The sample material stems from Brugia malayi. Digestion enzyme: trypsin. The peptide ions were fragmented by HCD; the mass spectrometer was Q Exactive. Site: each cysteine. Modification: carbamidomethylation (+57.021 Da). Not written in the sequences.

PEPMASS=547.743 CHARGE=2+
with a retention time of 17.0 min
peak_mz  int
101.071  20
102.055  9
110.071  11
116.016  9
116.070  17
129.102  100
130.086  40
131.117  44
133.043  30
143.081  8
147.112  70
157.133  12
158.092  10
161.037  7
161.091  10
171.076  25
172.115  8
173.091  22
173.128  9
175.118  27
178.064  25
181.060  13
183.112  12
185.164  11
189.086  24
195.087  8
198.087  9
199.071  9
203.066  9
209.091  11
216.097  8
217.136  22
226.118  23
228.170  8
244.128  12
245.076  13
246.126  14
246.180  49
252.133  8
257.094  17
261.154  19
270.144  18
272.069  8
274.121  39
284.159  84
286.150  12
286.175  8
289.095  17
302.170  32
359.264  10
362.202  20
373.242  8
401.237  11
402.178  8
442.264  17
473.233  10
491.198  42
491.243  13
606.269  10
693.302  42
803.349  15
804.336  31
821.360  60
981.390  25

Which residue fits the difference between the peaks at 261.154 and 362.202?
The match is threonine (T): gap 101.048, residue mass 101.048.

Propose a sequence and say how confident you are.
1) ICQSDETNK (confidence 99%)

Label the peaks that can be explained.
y1-H2O = 129.102; y1 = 147.112; y7 = 821.360; y6 = 693.302; y8²⁺ = 491.198; y1-NH3 = 130.086; b2 = 274.121; y7-NH3 = 804.336; Imm-C(cam) = 133.043; y8 = 981.390; Imm-Q = 101.071; y3 = 362.202; y2 = 261.154; y7-H2O = 803.349; y4²⁺ = 246.126; y4 = 491.243; y2-NH3 = 244.128; y5 = 606.269; y4-H2O = 473.233; Imm-E = 102.055; b3 = 402.178